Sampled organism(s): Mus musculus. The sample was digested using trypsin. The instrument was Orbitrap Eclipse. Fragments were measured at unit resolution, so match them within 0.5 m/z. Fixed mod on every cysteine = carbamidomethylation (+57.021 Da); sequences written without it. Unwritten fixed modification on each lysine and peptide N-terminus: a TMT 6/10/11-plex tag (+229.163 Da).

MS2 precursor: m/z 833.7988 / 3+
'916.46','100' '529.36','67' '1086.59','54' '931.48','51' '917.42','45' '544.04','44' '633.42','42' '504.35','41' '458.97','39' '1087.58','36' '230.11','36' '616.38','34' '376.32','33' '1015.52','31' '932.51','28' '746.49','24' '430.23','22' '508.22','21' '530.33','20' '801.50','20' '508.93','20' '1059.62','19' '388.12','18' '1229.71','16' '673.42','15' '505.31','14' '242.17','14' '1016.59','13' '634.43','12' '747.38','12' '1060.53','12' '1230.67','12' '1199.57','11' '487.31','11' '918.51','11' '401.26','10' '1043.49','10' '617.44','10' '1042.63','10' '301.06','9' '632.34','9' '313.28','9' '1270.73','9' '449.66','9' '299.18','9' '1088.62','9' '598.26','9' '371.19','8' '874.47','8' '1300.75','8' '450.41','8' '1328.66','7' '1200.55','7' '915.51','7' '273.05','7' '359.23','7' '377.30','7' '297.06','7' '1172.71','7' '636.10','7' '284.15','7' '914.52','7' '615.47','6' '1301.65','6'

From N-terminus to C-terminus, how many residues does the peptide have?
A total of 20 residues.

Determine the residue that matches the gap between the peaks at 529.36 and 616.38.
The gap comes to 87.02. The residue that fits is serine (S), residue mass 87.03.

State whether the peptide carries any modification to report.
Negative.

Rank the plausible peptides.
EAVSGQDVALAGLQGQLEQK
Confidence in the match: secure, 99%
Not ruled out: none close

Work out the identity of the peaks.
376.32 [y1] | 504.35 [y2] | 633.42 [y3] | 746.49 [y4] | 874.47 [y5] | 931.48 [y6] | 1059.62 [y7] | 1172.71 [y8] | 1229.71 [y9] | 1300.75 [y10] | 430.23 [b2] | 529.36 [b3] | 616.38 [b4] | 673.42 [b5] | 801.50 [b6] | 401.26 [b6²⁺] | 916.46 [b7] | 458.97 [b7²⁺] | 1015.52 [b8] | 1086.59 [b9] | 544.04 [b9²⁺] | 1199.57 [b10] | 1270.73 [b11] | 636.10 [b11²⁺] | 487.31 [y2-NH3] | 1042.63 [y7-NH3] | 377.30 [y1+i] | 505.31 [y2+i] | 530.33 [b3+i] | 617.44 [b4+i] | 634.43 [y3+i] | 747.38 [y4+i] | 917.42 [b7+i] | 932.51 [y6+i] | 1016.59 [b8+i] | 1060.53 [y7+i] | 1087.58 [b9+i] | 1200.55 [b10+i] | 1230.67 [y9+i] | 1301.65 [y10+i]